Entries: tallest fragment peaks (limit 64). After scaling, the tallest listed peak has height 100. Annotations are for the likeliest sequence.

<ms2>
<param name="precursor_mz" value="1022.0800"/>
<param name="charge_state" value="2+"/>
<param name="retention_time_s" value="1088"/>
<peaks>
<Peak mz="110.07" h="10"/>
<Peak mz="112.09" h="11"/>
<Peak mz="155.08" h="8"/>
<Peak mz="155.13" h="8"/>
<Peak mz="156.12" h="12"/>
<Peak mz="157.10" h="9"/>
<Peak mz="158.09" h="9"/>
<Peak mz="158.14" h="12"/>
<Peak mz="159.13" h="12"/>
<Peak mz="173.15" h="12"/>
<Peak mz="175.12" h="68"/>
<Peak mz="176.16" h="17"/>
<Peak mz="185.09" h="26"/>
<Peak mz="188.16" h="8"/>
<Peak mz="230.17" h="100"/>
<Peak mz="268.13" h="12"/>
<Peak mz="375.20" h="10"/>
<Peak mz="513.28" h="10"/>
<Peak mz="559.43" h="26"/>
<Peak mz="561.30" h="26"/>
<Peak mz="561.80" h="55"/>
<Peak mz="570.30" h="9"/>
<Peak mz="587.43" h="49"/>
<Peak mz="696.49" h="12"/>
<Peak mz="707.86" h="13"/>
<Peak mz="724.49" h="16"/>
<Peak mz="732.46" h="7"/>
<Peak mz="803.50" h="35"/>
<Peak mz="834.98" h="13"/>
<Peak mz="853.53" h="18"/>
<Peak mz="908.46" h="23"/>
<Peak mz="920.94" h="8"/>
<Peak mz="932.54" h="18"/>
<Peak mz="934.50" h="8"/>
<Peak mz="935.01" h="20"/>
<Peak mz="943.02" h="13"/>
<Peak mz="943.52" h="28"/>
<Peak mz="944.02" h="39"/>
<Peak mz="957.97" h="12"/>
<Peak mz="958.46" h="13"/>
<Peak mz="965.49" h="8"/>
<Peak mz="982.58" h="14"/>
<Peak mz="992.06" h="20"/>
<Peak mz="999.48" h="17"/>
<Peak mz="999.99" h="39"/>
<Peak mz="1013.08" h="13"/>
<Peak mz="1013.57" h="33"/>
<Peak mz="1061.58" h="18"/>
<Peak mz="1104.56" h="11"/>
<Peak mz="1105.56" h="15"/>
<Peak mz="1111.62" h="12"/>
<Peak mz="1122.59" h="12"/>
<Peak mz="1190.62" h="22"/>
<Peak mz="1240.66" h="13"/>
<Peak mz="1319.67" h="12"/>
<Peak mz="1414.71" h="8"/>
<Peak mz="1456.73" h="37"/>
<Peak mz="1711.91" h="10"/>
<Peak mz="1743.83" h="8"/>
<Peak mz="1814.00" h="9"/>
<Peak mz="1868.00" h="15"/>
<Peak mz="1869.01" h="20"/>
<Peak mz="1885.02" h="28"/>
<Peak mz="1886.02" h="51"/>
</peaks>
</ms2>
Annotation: [(175.12, "y1"), (375.20, "y3"), (732.46, "y4"), (803.50, "y5"), (932.54, "y6"), (1061.58, "y7"), (1190.62, "y8"), (1319.67, "y9"), (1456.73, "y10"), (587.43, "b1"), (724.49, "b2"), (853.53, "b3"), (982.58, "b4"), (1111.62, "b5"), (1240.66, "b6"), (834.98, "b8^2"), (158.09, "y1-NH3"), (559.43, "a1"), (696.49, "a2"), (1013.08, "p-H2O^2"), (1013.57, "p-NH3^2"), (110.07, "imm. H"), (112.09, "imm. R-NH3"), (230.17, "intact tag")]
What it could be:
* [TMT6plex]-K[TMT6plex]HEEEEAK[TMT6plex]AER (confident)
Molecular formula: C79[13C]12H150N21[15N]3O28
Calculated mass: 2042.1365 Da
Bond coverage: 9 of 10
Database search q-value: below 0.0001
Source protein: Proteasome subunit alpha type-4 (Psma4, Q9R1P0)
Protein positions: 239-249
Species: Mus musculus
Precursor neutral mass: 2042.145 Da

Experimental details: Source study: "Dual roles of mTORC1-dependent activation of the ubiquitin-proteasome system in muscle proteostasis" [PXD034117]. The sample derives from Mus musculus. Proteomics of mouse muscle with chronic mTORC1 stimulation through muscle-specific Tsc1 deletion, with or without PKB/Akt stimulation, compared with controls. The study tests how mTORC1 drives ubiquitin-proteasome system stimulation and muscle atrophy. Digestion of the proteins employed trypsin. Note that the instrument was Q Exactive HF.